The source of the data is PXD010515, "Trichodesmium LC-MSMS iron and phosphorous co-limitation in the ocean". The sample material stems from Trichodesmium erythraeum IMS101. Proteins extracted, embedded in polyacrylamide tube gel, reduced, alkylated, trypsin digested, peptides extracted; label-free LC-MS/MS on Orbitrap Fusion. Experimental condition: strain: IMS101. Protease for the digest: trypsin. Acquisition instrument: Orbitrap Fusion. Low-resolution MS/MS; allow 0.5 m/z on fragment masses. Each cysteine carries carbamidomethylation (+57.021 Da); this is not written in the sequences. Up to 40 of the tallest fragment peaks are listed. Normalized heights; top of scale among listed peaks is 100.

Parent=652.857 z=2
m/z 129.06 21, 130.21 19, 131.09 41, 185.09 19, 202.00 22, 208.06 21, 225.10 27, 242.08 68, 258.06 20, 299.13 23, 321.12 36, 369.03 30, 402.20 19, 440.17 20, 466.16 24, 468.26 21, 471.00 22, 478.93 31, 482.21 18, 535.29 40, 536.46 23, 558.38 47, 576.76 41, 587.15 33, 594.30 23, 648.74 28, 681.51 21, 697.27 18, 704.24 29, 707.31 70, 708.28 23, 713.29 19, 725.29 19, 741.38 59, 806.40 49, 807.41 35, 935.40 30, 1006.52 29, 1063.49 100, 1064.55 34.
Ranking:
  LQGAEVATTISSK, probability 99%
Chemical formula: C55H97N15O21; Intensity explained: 46%; Order not shown by the fragments: L1-Q2, A7-T8, T9-I10, S11-K13
Identified fragments:
1063.49	y11
707.31	y7
242.08	b2
806.40	y8
535.29	y5
321.12	y3
1064.55	y11 isotope
935.40	y9
1006.52	y10
225.10	b2-NH3
299.13	b3
708.28	y7 isotope
129.06	y1-H2O
468.26	y9^2
482.21	b5-NH3